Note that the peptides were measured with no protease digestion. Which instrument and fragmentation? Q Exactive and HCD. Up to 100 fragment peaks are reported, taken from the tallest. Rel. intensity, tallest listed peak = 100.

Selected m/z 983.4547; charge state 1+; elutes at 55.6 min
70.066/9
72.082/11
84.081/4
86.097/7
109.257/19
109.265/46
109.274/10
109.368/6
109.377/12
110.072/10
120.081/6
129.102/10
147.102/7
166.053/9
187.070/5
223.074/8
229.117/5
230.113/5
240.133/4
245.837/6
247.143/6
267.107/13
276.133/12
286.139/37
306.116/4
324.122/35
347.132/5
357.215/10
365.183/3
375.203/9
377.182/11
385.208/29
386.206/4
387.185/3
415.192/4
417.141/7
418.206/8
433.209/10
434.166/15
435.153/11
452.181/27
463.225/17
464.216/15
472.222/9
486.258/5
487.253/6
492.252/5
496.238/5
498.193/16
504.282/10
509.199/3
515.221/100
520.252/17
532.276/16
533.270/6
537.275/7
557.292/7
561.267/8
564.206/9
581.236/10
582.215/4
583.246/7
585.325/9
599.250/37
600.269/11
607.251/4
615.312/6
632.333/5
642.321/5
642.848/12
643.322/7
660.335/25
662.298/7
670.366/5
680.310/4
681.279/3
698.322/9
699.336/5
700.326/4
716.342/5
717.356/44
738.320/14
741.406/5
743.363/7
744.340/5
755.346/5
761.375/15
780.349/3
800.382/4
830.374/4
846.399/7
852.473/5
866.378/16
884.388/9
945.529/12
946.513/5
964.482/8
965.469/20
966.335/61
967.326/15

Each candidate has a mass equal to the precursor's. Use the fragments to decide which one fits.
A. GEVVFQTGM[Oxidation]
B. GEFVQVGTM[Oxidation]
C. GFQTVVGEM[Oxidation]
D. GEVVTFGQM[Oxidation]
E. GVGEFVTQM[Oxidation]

A; GEVVFQTGM[Oxidation]. The b and y ions that match come to 12 for A, 7 for B, 3 for C, 8 for D and 1 for E.

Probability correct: 99%
Peak assignments:
| m/z | ion |
|---|---|
| 72.08 | imm. V |
| 120.08 | imm. F |
| 166.05 | y1 |
| 187.07 | b2 |
| 223.07 | y2 |
| 286.14 | b3 |
| 324.12 | y3 |
| 357.22 | a4 |
| 375.20 | int(VFQ) |
| 377.18 | int(FQT) |
| 385.21 | b4 |
| 434.17 | y4-18 |
| 435.15 | y4-17 |
| 452.18 | y4 |
| 504.28 | a5 |
| 532.28 | b5 |
| 581.24 | y5-18 |
| 599.25 | y5 |
| 642.32 | b6-18 |
| 660.34 | b6 |
| 680.31 | y6-18 |
| 698.32 | y6 |
| 761.38 | b7 |